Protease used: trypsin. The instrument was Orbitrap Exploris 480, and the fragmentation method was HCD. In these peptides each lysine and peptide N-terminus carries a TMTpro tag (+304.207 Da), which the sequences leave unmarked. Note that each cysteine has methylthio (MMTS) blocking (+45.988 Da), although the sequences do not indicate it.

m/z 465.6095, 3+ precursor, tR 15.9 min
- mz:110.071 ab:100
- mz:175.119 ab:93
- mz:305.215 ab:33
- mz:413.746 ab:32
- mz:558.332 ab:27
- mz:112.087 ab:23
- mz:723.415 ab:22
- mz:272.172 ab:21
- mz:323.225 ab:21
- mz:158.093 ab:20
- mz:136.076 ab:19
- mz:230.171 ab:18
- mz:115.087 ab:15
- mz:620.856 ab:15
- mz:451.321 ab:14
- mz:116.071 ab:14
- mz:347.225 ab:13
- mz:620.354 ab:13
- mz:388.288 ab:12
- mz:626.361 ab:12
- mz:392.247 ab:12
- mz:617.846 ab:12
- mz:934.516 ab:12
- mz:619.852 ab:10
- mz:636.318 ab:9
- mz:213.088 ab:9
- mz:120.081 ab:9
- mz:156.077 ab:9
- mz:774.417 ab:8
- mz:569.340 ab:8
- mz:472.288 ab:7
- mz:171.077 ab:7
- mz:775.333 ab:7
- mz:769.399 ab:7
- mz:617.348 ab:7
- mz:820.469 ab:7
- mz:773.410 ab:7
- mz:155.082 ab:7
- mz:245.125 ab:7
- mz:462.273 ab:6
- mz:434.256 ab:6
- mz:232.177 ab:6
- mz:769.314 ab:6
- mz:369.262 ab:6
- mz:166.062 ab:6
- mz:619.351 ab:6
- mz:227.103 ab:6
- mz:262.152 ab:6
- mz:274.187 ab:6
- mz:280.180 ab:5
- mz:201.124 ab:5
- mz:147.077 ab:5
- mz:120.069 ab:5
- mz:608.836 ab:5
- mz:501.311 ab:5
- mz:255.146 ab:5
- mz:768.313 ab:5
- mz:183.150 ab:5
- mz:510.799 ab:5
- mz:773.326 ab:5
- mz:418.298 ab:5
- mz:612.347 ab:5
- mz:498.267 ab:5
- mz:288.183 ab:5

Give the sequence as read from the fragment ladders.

The precursor at m/z 465.6095 with charge 3+ has a neutral mass of 1393.807 Da.

y series, C-terminal residue first, counted from water plus a proton (19.018):
y1 175.119: +156.101 = R
y2 262.152: +87.033 = S
y4 472.288: +210.136 = a mass that would fit L/I + P
y5 569.340: +97.052 = P
y6 626.361: +57.021 = G
y7 723.415: +97.054 = P
y8 820.469: +97.054 = P
y(n) 934.516: +114.047 = maybe N, or G + G
End of the y ladder to MH+: 460.30 = R with the terminal +304.21

So far the sequence reads R(114.047 Da)PPGP(210.136 Da)SR, with masses in place of the unread parts.

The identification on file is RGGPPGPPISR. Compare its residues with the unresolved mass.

Gap 114.047 -> GG (114.043)
Gap 210.136 -> PI (210.137)
Its calculated mass is 1393.811 Da, and the precursor gives 1393.807.

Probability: 99%
Assigned peaks:
- y1, 175.119
- y2, 262.152
- y4, 472.288
- y5, 569.340
- y6, 626.361
- y7, 723.415
- y8, 820.469
- y10, 934.516
- b3(2+), 288.183
- b6(2+), 413.746
- b7(2+), 462.273
- b8(2+), 510.799
- y1-17, 158.093
- y2-17, 245.125
- b2-17, 501.311
- b3-17, 558.332
- R-17 immonium, 112.087
- whole tag, 305.215